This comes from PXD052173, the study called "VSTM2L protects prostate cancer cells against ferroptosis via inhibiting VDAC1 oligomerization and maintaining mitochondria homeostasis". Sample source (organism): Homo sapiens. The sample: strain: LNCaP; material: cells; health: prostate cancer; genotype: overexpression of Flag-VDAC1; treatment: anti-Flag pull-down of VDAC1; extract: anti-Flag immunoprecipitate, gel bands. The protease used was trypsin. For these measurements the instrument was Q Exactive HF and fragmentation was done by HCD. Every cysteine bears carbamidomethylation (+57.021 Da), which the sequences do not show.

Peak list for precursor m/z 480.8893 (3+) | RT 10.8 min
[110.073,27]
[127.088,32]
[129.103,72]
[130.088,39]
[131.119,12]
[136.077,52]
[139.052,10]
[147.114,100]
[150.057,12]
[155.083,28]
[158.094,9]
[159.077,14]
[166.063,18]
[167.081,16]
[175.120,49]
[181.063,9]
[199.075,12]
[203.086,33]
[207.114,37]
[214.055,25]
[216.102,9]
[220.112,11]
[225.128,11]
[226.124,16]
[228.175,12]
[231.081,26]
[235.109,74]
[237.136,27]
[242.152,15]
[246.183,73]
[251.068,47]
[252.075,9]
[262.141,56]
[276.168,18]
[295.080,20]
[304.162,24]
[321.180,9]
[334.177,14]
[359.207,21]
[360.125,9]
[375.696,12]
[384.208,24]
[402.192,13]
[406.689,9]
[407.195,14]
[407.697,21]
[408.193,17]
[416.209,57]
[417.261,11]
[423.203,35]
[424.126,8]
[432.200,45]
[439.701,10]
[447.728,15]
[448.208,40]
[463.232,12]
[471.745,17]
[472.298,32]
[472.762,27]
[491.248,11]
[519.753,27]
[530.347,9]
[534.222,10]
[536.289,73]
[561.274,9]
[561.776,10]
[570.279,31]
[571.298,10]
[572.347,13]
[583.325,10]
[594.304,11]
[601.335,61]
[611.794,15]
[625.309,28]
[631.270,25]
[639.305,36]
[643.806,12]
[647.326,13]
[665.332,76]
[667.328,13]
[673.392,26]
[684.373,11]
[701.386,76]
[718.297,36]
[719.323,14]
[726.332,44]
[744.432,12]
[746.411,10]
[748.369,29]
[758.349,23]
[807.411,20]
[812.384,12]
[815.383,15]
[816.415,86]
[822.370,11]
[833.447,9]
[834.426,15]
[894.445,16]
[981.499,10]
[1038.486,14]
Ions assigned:
m/z 127.088: a2
m/z 129.103: y1-H2O
m/z 130.088: y1-NH3
m/z 147.114: y1
m/z 155.083: b2
m/z 334.177: y3-NH3
m/z 375.696: y7²⁺
m/z 447.728: y9²⁺
m/z 491.248: y10²⁺
m/z 519.753: y11²⁺
m/z 561.274: y12-H2O²⁺
m/z 561.776: y12-NH3²⁺
m/z 570.279: y12²⁺
m/z 611.794: y13-CH4SO²⁺
m/z 643.806: y13²⁺
m/z 807.411: y8
m/z 894.445: y9
m/z 981.499: y10
m/z 1038.486: y11
Matches: {"GPM[Oxidation]TGSSGGDR[Methyl]GGFK": 0.80}
Observed mass: 1439.646 Da